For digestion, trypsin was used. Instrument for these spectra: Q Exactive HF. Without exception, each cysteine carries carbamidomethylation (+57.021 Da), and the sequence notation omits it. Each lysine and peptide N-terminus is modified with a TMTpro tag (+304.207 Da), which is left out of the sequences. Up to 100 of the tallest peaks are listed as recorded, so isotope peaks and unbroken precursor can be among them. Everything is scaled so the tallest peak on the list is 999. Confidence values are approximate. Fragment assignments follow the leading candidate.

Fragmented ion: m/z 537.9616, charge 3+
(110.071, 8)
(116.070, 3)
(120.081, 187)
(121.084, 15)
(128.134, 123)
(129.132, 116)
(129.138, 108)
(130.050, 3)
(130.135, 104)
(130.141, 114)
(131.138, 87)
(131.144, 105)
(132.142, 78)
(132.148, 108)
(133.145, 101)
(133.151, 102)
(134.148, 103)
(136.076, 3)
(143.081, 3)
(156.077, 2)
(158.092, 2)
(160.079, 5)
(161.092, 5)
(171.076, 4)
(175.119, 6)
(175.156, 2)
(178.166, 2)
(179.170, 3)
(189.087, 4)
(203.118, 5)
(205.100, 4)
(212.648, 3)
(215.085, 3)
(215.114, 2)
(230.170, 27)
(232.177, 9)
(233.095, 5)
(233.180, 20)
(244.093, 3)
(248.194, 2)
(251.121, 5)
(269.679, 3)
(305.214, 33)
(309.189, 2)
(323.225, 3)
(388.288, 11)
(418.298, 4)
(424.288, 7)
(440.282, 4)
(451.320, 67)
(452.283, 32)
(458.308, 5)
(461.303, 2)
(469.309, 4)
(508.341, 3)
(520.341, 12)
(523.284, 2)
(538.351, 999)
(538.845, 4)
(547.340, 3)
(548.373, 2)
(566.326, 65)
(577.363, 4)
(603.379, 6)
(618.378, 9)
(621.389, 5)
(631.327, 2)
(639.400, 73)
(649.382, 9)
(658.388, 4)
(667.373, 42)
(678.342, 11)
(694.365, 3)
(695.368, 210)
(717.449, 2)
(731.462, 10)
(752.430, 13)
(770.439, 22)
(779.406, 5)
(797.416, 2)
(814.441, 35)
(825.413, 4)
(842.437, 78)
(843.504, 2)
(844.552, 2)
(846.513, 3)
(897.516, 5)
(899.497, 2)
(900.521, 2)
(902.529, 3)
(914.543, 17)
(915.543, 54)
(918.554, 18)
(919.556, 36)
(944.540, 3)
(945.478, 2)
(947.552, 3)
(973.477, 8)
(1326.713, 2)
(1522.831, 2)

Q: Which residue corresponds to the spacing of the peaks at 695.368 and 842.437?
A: Gap of 147.069 observed, consistent with residue mass 147.068 for phenylalanine (F).

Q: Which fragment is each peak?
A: y1 451.320, y2^2+ 269.679, y3 639.400, y4 770.439, b1 452.283, b2 566.326, b3 695.368, b4 842.437, b5 973.477, y2-H2O 520.341, y3-H2O 621.389, y4-H2O 752.430, y5-H2O 899.497, b3-NH3 678.342, b4-NH3 825.413, a1 424.288, a3 667.373, a4 814.441, a5 945.478, int. TS-CO 161.092, int. TS-H2O 171.076, int. TS 189.087, int. MT-CO 205.100, int. MT-H2O 215.085, int. MT 233.095, int. NE 244.093, imm(F) 120.081, whole tag 305.214, reporter 128.134, reporter 129.132, reporter 129.138, reporter 130.135, reporter 130.141, reporter 131.138, reporter 131.144, reporter 132.142, reporter 132.148, reporter 133.145, reporter 133.151, reporter 134.148, imm(F) 13C 121.084

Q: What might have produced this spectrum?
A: FNEFMTSK (prob. 99%)

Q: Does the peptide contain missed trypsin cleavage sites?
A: No site was missed.

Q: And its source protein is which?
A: Formin-binding protein 1 (Fnbp1, Q8R511), residues 370 to 377.